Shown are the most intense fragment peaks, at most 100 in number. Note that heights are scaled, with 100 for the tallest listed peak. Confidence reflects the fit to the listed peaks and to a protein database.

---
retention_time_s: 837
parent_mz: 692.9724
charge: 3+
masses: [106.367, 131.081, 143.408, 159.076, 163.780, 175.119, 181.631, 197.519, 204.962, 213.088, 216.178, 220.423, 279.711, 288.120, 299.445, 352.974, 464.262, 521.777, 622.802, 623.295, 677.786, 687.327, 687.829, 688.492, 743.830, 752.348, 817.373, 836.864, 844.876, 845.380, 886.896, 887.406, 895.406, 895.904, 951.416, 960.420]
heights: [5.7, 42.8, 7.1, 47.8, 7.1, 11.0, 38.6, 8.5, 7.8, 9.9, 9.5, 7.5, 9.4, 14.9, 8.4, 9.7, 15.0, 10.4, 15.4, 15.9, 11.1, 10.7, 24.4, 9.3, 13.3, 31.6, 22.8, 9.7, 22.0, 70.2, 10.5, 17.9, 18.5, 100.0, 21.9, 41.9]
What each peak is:
131.08  a2
159.08  b2
175.12  y1
288.12  b3
464.26  y7 2+
521.78  y8 2+
622.80  y10 2+
687.33  y11 2+
844.88  y14 2+
886.90  y15-NH3 2+
887.41  y15-NH3 2+ 13C
895.41  y15 2+
951.42  y16-NH3 2+
Best hit: SAETGEEESDDQNKPERR
Confidence: 0.90
Elemental formula: C80H129N27O38
Theoretical neutral mass: 2075.8992 Da
Observed mass: 2075.895 Da
Residues the ladder does not order: S1-A2, G5-E7, S9-D10, Q12-R17

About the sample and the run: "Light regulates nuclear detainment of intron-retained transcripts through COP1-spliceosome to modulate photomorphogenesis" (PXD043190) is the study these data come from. The biological source of the sample is Arabidopsis thaliana. Sample conditions: genotype: DCS3 overexpression (HA tag); treatment: immunoprecipitation bait DCS3 (HA tag). The peptides result from digestion with trypsin. MS2 spectra: HCD, acquired on Orbitrap Fusion.